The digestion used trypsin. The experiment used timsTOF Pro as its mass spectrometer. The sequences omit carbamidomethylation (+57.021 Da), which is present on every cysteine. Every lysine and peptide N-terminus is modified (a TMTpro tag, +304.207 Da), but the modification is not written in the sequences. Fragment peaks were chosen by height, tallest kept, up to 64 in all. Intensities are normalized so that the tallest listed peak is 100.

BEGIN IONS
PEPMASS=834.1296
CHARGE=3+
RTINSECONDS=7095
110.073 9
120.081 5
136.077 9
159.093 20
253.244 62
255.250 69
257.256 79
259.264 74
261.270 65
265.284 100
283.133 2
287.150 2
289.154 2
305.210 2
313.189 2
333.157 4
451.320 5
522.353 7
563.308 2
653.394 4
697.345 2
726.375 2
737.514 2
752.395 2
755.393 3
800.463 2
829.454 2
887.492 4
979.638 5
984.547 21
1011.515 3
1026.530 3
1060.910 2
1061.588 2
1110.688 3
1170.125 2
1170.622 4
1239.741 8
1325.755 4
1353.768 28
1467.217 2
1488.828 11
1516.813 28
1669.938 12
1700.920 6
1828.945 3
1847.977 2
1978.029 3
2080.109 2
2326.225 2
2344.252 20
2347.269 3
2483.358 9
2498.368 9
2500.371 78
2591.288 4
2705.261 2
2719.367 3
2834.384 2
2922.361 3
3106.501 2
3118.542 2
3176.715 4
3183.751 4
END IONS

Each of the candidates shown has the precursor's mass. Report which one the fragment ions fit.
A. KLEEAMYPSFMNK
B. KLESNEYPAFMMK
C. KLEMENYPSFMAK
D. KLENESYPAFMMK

It is C, KLEMENYPSFMAK.

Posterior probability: 99%
Peak assignments: 451.32 is y1, 522.35 is y2, 653.39 is y3, 800.46 is y4, 887.49 is y5, 984.55 is y6, 737.51 is b1, 979.64 is b3, 1110.69 is b4, 1239.74 is b5, 1353.77 is b6, 1516.81 is b7, 1700.92 is b9, 1847.98 is b10, 1488.83 is a7, 2500.37 is precursor, 120.08 is Imm-F, 136.08 is Imm-Y